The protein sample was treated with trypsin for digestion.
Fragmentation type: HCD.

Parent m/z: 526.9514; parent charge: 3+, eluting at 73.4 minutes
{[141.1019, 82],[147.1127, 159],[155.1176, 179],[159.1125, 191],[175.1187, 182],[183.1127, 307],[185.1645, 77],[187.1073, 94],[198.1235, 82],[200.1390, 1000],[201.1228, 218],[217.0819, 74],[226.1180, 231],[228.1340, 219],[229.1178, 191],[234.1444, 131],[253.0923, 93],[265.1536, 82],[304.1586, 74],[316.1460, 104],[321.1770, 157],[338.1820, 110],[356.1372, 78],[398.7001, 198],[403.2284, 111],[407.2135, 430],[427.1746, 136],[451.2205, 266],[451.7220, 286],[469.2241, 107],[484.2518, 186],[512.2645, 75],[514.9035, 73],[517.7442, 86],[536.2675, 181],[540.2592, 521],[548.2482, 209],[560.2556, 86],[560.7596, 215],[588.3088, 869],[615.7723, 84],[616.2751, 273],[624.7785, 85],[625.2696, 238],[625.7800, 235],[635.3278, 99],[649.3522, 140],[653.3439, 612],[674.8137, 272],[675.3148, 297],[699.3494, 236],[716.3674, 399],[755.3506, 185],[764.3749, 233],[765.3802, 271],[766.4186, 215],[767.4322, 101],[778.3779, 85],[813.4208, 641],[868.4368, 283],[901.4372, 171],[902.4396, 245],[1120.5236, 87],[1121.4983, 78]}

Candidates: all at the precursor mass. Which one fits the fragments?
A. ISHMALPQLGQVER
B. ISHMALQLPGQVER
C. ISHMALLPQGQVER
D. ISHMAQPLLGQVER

C fits best. b and y ions that find a matching peak: 9 for A, 9 for B, 12 for C and 9 for D.

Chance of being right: 0.99
Fragment ions: 588.31: y5, 813.42: y7, 653.34: b6, 540.26: b5, 407.21: y7++, 716.37: y6, 183.11: b2-H2O, 226.12: internal PQ, 201.12: b2, 398.70: y7-NH3++, 229.12: internal VE, 175.12: y1, 427.17: internal SHMA, 403.23: y3, 338.18: b3, 469.22: b4, 635.33: b6-H2O, 198.12: internal PQ-CO, 356.14: internal SHM, 512.26: a5, 304.16: y2
Looks chimeric with: NLVESMHDISQSSK, charge 3, m/z 525.59; its peaks: 147.11: y1, 228.13: b2, 234.14: y2, 321.18: y3, 536.27: y5, 649.35: y6, 764.37: y7, 901.44: y8